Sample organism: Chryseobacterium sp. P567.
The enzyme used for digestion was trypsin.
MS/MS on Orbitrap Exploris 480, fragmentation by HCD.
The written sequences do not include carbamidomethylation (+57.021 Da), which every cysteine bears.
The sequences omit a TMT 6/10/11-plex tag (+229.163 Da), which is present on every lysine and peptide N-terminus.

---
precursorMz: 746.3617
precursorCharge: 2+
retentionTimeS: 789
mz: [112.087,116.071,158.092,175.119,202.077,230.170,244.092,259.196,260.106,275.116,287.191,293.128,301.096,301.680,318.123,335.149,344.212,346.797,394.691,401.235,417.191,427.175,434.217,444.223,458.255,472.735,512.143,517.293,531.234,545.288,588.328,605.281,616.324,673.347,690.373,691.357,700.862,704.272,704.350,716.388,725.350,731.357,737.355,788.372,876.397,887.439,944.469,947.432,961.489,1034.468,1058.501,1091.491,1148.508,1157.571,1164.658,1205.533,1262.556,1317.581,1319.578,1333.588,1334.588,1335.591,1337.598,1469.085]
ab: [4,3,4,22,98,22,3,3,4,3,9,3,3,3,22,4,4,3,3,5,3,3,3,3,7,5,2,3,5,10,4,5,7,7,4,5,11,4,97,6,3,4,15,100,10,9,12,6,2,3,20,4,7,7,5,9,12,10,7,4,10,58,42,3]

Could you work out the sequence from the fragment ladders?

With a charge of 2+, the precursor at m/z 746.3617 amounts to 1490.709 Da as a neutral molecule.

Series: y; read from: C-terminus; start: water plus a proton (19.018):
y1 175.119: +156.101 = R
y2 335.149: +160.030 = C(+57.02)
y3 434.217: +99.068 = V
y5 605.281: +171.064 = a gap that fits G + N (order open)
y6 704.350: +99.069 = V
y8 876.397: +172.047 = a gap that fits D + G (order open)
y9 947.432: +71.035 = A
y10 1034.468: +87.036 = S
y11 1091.491: +57.023 = G
y12 1148.508: +57.017 = G
y13 1205.533: +57.025 = G
Between the last y ion and the whole peptide (MH+): 286.18 = G with the terminal +229.16

b series, reading in from the N-terminus, initial value a proton (1.007):
b1 287.191: +286.184 = G with the terminal +229.16
b2 344.212: +57.021 = G
b3 401.235: +57.023 = G
b4 458.255: +57.020 = G
b5 545.288: +87.033 = S
b6 616.324: +71.036 = A
b7 673.347: +57.023 = G
b8 788.372: +115.025 = D
b9 887.439: +99.067 = V
b10 944.469: +57.030 = G
b11 1058.501: +114.032 = N
b12 1157.571: +99.070 = V
The last b ion falls 316.13 short of MH+ minus water, which corresponds to a gap that fits C(+57.02) + R (order open)

The peptide assignment is GGGGSAGDVGNVCR, for which the calculated mass is 1490.710 Da.

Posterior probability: 0.99
Peak labels:
R-NH3 immonium	112.087
y1-NH3	158.092
y1	175.119
cleaved tag	230.170
internal-AGD	244.092
a1	259.196
internal-VC	260.106
b1	287.191
y2-NH3	318.123
y2	335.149
b2	344.212
b3	401.235
y3-NH3	417.191
y3	434.217
b4	458.255
a5	517.293
y4-NH3	531.234
b5	545.288
a6	588.328
y5	605.281
b6	616.324
b7	673.347
y6	704.350
prec-H2O++	737.355
b8	788.372
y8	876.397
b9	887.439
b10	944.469
y9	947.432
y10	1034.468
b11	1058.501
y11	1091.491
y12	1148.508
b12	1157.571
y13	1205.533